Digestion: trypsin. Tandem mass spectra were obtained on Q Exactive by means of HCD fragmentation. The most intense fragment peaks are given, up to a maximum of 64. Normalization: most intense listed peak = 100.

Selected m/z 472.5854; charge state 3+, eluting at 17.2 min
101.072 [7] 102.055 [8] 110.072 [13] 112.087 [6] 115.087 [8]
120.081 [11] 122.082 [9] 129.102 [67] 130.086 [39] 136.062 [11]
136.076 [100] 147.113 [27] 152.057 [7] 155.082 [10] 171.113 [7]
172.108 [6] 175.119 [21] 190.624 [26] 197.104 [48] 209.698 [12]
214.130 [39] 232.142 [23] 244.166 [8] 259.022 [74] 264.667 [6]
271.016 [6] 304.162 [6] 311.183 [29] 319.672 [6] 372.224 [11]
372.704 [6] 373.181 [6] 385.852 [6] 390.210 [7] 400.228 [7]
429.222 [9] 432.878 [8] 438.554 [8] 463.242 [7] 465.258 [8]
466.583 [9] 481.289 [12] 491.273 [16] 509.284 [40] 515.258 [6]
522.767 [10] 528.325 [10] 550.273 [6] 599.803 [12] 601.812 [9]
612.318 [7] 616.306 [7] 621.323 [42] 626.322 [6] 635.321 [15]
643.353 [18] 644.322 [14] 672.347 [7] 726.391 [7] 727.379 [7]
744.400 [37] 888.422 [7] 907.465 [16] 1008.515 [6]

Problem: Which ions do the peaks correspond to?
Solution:
112.09  immonium R-NH3
129.10  y1-H2O
130.09  y1-NH3
136.08  immonium Y
147.11  y1
155.08  internal PG
197.10  b2-NH3
214.13  b2
264.67  y5++
311.18  b3
372.22  y4
372.70  y7++
373.18  internal TDR
466.58  precursor-H2O+++
481.29  a5
491.27  b5-H2O
509.28  b5
522.77  b9++
528.33  y5
599.80  b11++
601.81  y11++
626.32  y6-NH3
635.32  b12++
643.35  y6
672.35  b6
726.39  y7-H2O
727.38  y7-NH3
744.40  y7
888.42  b8
907.47  y8
1008.52  y9

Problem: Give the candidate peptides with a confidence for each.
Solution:
#1 GRPPTYTDRPGAK, 0.99

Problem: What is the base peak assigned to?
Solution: Assignment for m/z 136.076: immonium Y, i.e. the immonium ion of tyrosine.

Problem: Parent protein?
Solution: Pyruvate carboxylase (A0A1I8GUR2), residues 978 to 990; number of other genes with the same peptide: 4.

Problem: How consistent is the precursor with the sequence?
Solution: The theoretical m/z is 472.5845, which gives an error of +1.9 ppm.